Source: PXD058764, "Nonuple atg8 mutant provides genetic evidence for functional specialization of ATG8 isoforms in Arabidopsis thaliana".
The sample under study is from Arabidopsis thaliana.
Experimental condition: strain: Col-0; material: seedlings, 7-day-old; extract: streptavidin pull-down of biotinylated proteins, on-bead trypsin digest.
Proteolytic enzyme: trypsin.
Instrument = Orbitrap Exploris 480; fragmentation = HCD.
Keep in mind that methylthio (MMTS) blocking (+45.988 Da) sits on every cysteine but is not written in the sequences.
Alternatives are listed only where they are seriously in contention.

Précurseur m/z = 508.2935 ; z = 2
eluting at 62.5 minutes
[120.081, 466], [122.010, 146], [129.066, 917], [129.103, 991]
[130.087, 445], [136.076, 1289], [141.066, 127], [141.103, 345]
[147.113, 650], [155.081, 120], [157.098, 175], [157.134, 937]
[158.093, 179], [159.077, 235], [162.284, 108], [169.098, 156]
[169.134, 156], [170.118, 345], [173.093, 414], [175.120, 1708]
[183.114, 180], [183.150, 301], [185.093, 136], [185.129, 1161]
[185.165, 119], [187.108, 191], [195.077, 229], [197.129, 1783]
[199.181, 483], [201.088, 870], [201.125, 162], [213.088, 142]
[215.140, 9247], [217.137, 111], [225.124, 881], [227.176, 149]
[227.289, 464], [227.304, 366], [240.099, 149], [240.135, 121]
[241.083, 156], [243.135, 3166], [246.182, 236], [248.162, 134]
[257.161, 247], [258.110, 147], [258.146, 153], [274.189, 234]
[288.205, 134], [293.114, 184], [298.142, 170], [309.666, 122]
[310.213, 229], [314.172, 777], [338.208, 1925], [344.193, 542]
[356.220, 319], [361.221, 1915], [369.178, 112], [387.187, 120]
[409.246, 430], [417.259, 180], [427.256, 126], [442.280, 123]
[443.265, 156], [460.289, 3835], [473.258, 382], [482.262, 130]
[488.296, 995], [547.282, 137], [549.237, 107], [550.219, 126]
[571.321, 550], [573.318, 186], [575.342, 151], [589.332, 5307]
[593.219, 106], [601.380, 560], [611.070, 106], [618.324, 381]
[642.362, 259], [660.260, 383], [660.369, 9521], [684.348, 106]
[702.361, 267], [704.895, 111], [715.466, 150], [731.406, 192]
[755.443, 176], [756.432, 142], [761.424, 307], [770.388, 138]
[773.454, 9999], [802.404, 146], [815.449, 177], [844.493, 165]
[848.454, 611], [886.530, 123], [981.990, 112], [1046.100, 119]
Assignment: EILAEVSVR
Reliability: 99%
PTMs: none
Formula: C44H78N12O15
Theoretical neutral mass: 1014.5710 Da
Precursor mass error: +1.5 ppm
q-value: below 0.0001
Explained peaks: internal LA-CO (157.134) | y1-NH3+ (158.093) | internal VS-H2O (169.098) | internal AE-CO (173.093) | y1+ (175.120) | internal LA (185.129) | internal VS (187.108) | internal IL-CO (199.181) | internal AE (201.088) | a2+ (215.140) | b2-H2O+ (225.124) | internal IL (227.176) | b2+ (243.135) | y2-NH3+ (257.161) | y2+ (274.189) | internal LAE (314.172) | b3-H2O+ (338.208) | y3-NH3+ (344.193) | b3+ (356.220) | y3+ (361.221) | internal AEVS (387.187) | b4-H2O+ (409.246) | b4+ (427.256) | y4-H2O+ (442.280) | y4-NH3+ (443.265) | y4+ (460.289) | y5-H2O+ (571.321) | y5+ (589.332) | y6-H2O+ (642.362) | y6+ (660.369) | y7-H2O+ (755.443) | y7-NH3+ (756.432) | y7+ (773.454) | y8+ (886.530)